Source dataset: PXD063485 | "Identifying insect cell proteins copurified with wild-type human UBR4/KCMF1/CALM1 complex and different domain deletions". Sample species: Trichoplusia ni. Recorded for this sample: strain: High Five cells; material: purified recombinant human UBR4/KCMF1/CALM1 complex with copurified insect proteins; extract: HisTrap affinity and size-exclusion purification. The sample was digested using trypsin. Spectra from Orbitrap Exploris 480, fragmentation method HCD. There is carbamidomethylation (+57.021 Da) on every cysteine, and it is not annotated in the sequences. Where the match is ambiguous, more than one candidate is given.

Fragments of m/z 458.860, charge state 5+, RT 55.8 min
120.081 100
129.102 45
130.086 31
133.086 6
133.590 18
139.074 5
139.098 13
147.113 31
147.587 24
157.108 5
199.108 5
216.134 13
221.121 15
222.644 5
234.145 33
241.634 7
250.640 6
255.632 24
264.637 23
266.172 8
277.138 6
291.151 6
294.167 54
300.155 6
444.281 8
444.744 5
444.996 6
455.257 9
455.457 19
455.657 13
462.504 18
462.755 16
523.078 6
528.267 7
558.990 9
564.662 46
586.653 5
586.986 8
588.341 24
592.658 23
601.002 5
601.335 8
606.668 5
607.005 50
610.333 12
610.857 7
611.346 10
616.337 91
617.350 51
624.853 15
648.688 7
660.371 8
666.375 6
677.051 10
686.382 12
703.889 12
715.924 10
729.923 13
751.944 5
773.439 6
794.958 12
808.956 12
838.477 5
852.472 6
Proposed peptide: RHFSAPSHIRRVLMSAPLSK
Posterior probability: 90%
Mods: none; Intensity explained: 69%; Protein match: 60S ribosomal protein L26 (LOC113505833, A0A7E5WUF4); Residues whose order the peaks leave open: R1-H2, P6-S15
Fragment ions: 120.08 (imm. F) | 129.10 (y1-H2O) | 130.09 (y1-NH3) | 139.07 (b2-NH3++) | 147.11 (y1) | 147.59 (b2++) | 216.13 (y2-H2O) | 221.12 (b3++) | 222.64 (y4++) | 234.15 (y2) | 255.63 (b4-H2O++) | 264.64 (b4++) | 266.17 (a2) | 277.14 (b2-NH3) | 291.15 (b5-H2O++) | 294.17 (b2) | 300.16 (b5++) | 444.28 (y4) | 455.26 (precursor-H2O^5) | 455.46 (precursor-NH3^5) | 455.66 (precursor-NH3^5 13C) | 528.27 (b4) | 564.66 (y15+++) | 588.34 (y16+++) | 592.66 (b15+++) | 616.34 (b16+++) | 617.35 (y17+++) | 648.69 (b17+++) | 666.38 (y18+++) | 686.38 (b18+++)